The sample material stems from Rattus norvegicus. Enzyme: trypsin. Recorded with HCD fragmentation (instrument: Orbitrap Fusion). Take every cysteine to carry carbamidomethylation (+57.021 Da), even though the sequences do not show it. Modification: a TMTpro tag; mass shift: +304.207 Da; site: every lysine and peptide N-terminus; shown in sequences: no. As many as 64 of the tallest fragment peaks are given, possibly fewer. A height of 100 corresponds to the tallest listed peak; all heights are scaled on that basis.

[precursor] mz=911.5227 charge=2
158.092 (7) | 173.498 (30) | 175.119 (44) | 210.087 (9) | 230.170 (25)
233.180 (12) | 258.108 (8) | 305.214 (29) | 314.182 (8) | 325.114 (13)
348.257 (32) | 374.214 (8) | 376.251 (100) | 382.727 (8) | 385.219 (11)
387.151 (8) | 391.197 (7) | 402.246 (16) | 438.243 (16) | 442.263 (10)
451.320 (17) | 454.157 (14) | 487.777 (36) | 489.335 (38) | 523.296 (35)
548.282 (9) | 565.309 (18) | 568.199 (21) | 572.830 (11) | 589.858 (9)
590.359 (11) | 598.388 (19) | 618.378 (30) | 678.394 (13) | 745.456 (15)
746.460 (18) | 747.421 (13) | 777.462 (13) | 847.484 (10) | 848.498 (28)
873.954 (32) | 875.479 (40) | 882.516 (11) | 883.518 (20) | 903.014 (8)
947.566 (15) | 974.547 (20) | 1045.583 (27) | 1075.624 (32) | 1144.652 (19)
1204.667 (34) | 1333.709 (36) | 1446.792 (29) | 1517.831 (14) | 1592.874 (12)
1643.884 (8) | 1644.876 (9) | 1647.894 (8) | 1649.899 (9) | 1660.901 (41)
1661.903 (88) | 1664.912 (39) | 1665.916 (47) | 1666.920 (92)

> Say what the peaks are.
376.25,b_1
175.12,y_1
875.48,b_5
489.34,b_2
1333.71,y_12
1204.67,y_11
1075.62,y_10
348.26,a_1
618.38,b_3
305.21,intact tag
1446.79,y_13
848.50,y_8
1045.58,b_7
974.55,b_6
1144.65,b_8
565.31,y_5
402.25,y_4
947.57,y_9
678.39,y_6
747.42,b_4
777.46,y_7
385.22,y_4-NH3
847.48,a_5
548.28,y_5-NH3
258.11,int. EQ
314.18,y_3-NH3
903.01,prec-NH3++
387.15,int. EEQ
158.09,y_1-NH3
391.20,int. YAGV

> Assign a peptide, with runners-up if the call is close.
AIEEQVAVIYAGVR
Match confidence: 99%

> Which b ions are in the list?
b1, b2, b3, b4, b5, b6, b7 and b8.

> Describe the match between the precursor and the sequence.
By calculation the m/z is 911.5233, which means an error of -0.7 ppm.